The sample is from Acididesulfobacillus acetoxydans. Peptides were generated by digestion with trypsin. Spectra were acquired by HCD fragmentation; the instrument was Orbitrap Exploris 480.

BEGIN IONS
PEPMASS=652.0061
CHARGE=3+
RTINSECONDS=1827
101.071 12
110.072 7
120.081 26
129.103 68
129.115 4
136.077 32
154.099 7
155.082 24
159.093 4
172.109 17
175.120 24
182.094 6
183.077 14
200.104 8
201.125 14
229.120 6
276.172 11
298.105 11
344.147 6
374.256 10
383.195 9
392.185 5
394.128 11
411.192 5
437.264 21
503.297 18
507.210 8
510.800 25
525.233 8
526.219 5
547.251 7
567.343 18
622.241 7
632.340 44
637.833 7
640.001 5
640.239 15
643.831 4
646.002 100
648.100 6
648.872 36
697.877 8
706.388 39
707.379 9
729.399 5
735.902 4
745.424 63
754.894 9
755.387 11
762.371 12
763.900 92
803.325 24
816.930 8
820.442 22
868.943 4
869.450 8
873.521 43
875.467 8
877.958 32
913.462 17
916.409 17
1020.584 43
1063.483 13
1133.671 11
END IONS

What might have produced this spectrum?
  QADLDDYLFKLEEAKR (99%)

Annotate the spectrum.
101.071 is a1, 120.081 is immonium F, 129.115 is immonium R, 136.077 is immonium Y, 172.109 is a2, 175.120 is y1, 182.094 is b2-H2O, 183.077 is b2-NH3, 200.104 is b2, 201.125 is DL-CO internal, 229.120 is DL internal, 276.172 is FK internal, 298.105 is b3-NH3, 344.147 is DLD internal, 374.256 is y3, 392.185 is DYL internal, 394.128 is DDY internal, 411.192 is b4-NH3, 437.264 is y7++, 503.297 is y4, 507.210 is LDDY internal, 510.800 is y8++, 525.233 is b5-H2O, 526.219 is b5-NH3, 567.343 is y9++, 632.340 is y5, 646.002 is prec-H2O+++, 648.872 is y10++, 697.877 is y11-NH3++, 706.388 is y11++, 745.424 is y6, 754.894 is y12-H2O++, 755.387 is y12-NH3++, 763.900 is y12++, 803.325 is b7-H2O, 820.442 is y13++, 868.943 is y14-H2O++, 869.450 is y14-NH3++, 873.521 is y7, 877.958 is y14++, 916.409 is b8-H2O, 1020.584 is y8, 1063.483 is b9-H2O, 1133.671 is y9